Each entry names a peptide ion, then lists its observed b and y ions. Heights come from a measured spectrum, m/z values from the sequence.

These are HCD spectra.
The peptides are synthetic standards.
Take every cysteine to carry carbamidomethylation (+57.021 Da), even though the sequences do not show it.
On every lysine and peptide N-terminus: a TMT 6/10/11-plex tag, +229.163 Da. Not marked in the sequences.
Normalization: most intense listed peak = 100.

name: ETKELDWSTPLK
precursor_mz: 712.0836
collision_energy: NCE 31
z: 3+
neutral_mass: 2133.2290
msms:
  293.71: 6  # y(3)^2
  344.23: 2  # y(4)^2
  359.21: 3  # b(1)
  376.28: 11  # y(1)
  409.26: 2  # b(3)^2
  473.78: 11  # b(4)^2
  489.36: 4  # y(2)
  530.33: 10  # b(5)^2
  586.41: 45  # y(3)
  587.84: 100  # b(6)^2
  680.88: 14  # b(7)^2
  687.46: 11  # y(4)
  724.40: 17  # b(8)^2
  774.49: 12  # y(5)
  774.92: 25  # b(9)^2
  838.00: 1  # y(10)^2
  879.99: 3  # b(11)^2
  888.52: 4  # y(11)^2
  946.56: 1  # b(4)
  960.57: 33  # y(6)
  1075.60: 5  # y(7)
  1174.67: 4  # b(6)
  1188.68: 2  # y(8)
  1360.75: 1  # b(7)
  1447.78: 2  # b(8)
  1548.83: 2  # b(9)

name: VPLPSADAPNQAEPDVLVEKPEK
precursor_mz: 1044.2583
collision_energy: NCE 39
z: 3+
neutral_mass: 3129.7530
msms:
  329.24: 100  # b(1)
  376.28: 23  # y(1)
  426.29: 13  # b(2)
  480.32: 18  # y(4)^2
  505.32: 4  # y(2)
  539.38: 66  # b(3)
  544.84: 6  # y(5)^2
  594.37: 9  # y(6)^2
  602.37: 84  # y(3)
  650.92: 9  # y(7)^2
  700.45: 21  # y(8)^2
  723.46: 7  # b(5)
  794.50: 9  # b(6)
  806.49: 44  # y(10)^2
  871.01: 8  # y(11)^2
  906.53: 4  # y(12)^2
  909.52: 49  # b(7)
  959.63: 25  # y(4)
  980.56: 56  # b(8)
  1076.11: 6  # y(15)^2
  1088.67: 24  # y(5)
  1111.63: 3  # y(16)^2
  1187.74: 17  # y(6)
  1191.66: 4  # b(10)
  1296.70: 3  # y(20)^2
  1300.82: 13  # y(7)
  1399.89: 4  # y(8)
  1514.92: 3  # y(9)
  1519.80: 3  # b(13)
  1611.97: 18  # y(10)

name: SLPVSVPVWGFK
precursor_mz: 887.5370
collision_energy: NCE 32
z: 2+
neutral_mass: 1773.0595
msms:
  317.20: 51  # b(1)
  376.28: 24  # y(1)
  430.29: 100  # b(2)
  481.79: 2  # y(6)^2
  523.34: 11  # y(2)
  527.34: 5  # b(3)
  580.37: 32  # y(3)
  626.41: 21  # b(4)
  672.90: 2  # y(10)^2
  713.44: 38  # b(5)
  729.44: 1  # y(11)^2
  766.44: 27  # y(4)
  812.51: 45  # b(6)
  865.51: 4  # y(5)
  909.56: 2  # b(7)
  962.57: 92  # y(6)
  1008.63: 7  # b(8)
  1061.63: 7  # y(7)
  1148.67: 11  # y(8)
  1194.71: 3  # b(9)
  1247.73: 2  # y(9)
  1251.73: 2  # b(10)
  1344.79: 30  # y(10)
  1398.80: 1  # b(11)
  1457.87: 2  # y(11)

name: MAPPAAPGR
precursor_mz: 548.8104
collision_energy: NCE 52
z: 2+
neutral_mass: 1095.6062
msms:
  175.12: 58  # y(1)
  232.14: 4  # y(2)
  284.66: 3  # y(6)^2
  329.19: 33  # y(3)
  361.21: 80  # b(1)
  400.23: 12  # y(4)
  432.25: 100  # b(2)
  471.27: 6  # y(5)
  529.30: 14  # b(3)
  568.32: 15  # y(6)
  665.37: 17  # y(7)
  697.39: 7  # b(5)
  736.41: 6  # y(8)